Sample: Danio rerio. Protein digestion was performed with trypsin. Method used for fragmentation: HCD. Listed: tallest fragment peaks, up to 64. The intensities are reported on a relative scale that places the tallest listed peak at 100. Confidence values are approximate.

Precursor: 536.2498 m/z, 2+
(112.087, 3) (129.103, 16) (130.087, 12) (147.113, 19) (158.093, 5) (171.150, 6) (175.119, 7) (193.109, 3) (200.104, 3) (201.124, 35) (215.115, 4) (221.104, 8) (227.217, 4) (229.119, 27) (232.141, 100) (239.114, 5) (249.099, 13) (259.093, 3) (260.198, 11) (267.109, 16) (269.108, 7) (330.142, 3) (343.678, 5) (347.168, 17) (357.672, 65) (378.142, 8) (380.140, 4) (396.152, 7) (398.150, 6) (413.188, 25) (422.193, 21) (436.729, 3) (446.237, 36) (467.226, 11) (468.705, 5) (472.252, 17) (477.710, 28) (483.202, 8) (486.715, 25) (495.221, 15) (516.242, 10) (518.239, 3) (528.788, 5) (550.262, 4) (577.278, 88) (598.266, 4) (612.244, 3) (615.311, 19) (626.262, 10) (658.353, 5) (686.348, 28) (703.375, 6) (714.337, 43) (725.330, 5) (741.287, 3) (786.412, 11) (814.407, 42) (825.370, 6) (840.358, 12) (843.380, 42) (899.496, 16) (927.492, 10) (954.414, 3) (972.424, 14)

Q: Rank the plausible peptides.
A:
1) VEEHMVDGR, 99%

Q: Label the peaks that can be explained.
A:
* 232.141 = y2
* 577.278 = y5
* 357.672 = y6^2+
* 714.337 = y6
* 843.380 = y7
* 446.237 = y4
* 201.124 = a2
* 477.710 = y8-18^2+
* 229.119 = b2
* 413.188 = y7-18^2+
* 486.715 = y8^2+
* 422.193 = y7^2+
* 347.168 = y3
* 267.109 = int(EH)
* 495.221 = b4
* 972.424 = y8
* 249.099 = int(EH-18)
* 840.358 = b7
* 467.226 = a4
* 626.262 = b5
* 378.142 = int(EEH-18)
* 483.202 = int(HMVD)
* 269.108 = int(HM)
* 396.152 = int(EEH)
* 175.119 = y1
* 825.370 = y7-18
* 398.150 = int(EHM)
* 725.330 = b6
* 239.114 = int(EH-28)
* 158.093 = y1-17
* 215.115 = y2-17
* 598.266 = a5
* 380.140 = int(EHM-18)
* 330.142 = y3-17
* 112.087 = imm. R-17
* 259.093 = int(EE)
* 954.414 = y8-18

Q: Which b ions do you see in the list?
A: b2, b4, b5, b6 and b7.

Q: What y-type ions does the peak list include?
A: y1, y2, y3, y4, y5, y6, y7 and y8.

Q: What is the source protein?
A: RNA-splicing ligase RtcB homolog (rtcb, Q6NZS4), residues 358 to 366.

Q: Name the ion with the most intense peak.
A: Peak m/z 232.141 -> y2: the last 2 residues (GR), charge 1+.